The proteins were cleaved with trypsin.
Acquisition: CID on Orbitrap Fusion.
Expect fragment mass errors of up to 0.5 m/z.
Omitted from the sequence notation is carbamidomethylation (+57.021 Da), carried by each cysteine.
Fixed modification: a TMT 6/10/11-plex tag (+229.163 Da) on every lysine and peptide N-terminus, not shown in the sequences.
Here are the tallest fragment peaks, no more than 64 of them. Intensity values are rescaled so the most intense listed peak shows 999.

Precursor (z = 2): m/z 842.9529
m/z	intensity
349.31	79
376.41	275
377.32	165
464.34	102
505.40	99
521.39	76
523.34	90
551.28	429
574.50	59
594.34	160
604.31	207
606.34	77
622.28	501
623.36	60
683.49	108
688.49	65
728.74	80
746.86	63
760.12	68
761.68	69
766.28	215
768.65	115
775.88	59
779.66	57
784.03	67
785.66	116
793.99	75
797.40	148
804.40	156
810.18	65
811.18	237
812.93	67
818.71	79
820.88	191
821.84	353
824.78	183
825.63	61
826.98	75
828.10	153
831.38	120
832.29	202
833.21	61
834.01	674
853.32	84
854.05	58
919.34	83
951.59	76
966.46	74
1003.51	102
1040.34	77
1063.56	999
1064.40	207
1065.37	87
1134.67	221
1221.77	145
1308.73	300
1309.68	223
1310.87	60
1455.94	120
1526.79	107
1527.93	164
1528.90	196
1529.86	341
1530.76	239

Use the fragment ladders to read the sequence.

With a charge of 2+, the precursor at m/z 842.9529 amounts to 1683.891 Da as a neutral molecule.

y ions: C-terminus first, starting mass water plus a proton (19.018):
y1 376.41: +357.39 = K(+229.16)
y2 505.40: +128.99 = E
y3 606.34: +100.94 = T
y4 766.28: +159.94 = C(+57.02)
y5 853.32: +87.04 = S
y6 966.46: +113.14 = L/I
y7 1063.56: +97.10 = P
y8 1134.67: +71.11 = A
y9 1221.77: +87.10 = S
y10 1308.73: +86.96 = S
Subtracting the last y ion from MH+: 376.17 = F with the terminal +229.16

b ions in order from the N-terminus, measured from a proton (1.007):
b2 464.34: +463.33 = tentatively A + Y, or F + S, or H + P, or M(+15.99) + S, after taking off the terminal +229.16, order unknown
b3 551.28: +86.94 = S
b4 622.28: +71.00 = A
b6 832.29: +210.01 = tentatively L/I + P, order unknown
b7 919.34: +87.05 = S

For the matched peptide, FSSAPLSCTEK, the calculated mass is 1683.891 Da. The mass differences alone cannot distinguish L from I.

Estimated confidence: 0.99
Ion assignments: y_7 (1063.56) | p-H2O^2+ (834.01) | b_4 (622.28) | b_3 (551.28) | y_10 (1308.73) | y_1 (376.41) | y_8 (1134.67) | y_4 (766.28) | y_7 M+1 (1064.40) | b_4-H2O (604.31) | b_6 (832.29) | a_4 (594.34) | y_9 (1221.77) | b_2 (464.34) | y_2 (505.40) | a_3 (523.34) | y_5 (853.32) | b_7 (919.34) | a_1 (349.31) | y_3 (606.34) | y_6 (966.46) | b_6 M+1 (833.21) | b_4 M+1 (623.36)